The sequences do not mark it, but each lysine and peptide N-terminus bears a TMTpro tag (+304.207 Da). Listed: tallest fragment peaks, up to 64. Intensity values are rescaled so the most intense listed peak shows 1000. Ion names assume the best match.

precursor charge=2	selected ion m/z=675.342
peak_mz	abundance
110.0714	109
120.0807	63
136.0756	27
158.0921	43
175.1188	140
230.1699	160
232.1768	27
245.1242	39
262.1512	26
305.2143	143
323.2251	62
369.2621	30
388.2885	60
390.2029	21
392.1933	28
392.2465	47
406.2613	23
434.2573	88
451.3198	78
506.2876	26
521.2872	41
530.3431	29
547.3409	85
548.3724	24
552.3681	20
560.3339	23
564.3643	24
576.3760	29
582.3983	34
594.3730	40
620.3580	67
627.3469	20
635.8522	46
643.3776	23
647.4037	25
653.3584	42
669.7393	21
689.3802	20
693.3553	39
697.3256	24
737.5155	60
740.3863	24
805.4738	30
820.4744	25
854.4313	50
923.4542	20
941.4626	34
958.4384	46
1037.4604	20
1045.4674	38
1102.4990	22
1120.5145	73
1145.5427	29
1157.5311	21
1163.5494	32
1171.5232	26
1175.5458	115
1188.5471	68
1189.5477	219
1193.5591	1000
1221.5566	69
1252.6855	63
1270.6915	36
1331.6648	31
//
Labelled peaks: 305.2143 -> intact tag; 175.1188 -> y1; 120.0807 -> Imm-F; 854.4313 -> b7; 392.2465 -> b1; 958.4384 -> y10; 158.0921 -> y1-NH3; 653.3584 -> b4; 245.1242 -> y2-NH3; 941.4626 -> b8; 392.1933 -> y3-NH3; 262.1512 -> y2; 506.2876 -> b3; 697.3256 -> y7; 740.3863 -> b5; 923.4542 -> b8-H2O
Best hit: SGGFSGGSFSR (99%)
Formula: C52[13C]7H89N15[15N]2O19 | Theoretical neutral mass: 1348.6696 Da | Explained intensity: 20% | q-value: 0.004 | Observed mass: 1348.669 Da | Cleavage: one end was not made by the enzyme | Residues the ladder does not order: none

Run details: Source organism: Mus musculus. Experimental condition: strain: C57BL/6J; genotype: wild type; mixed in run: ages 6, 15, 24 and 30 months. Proteolysis was carried out with trypsin. Acquisition instrument: Orbitrap Fusion Lumos.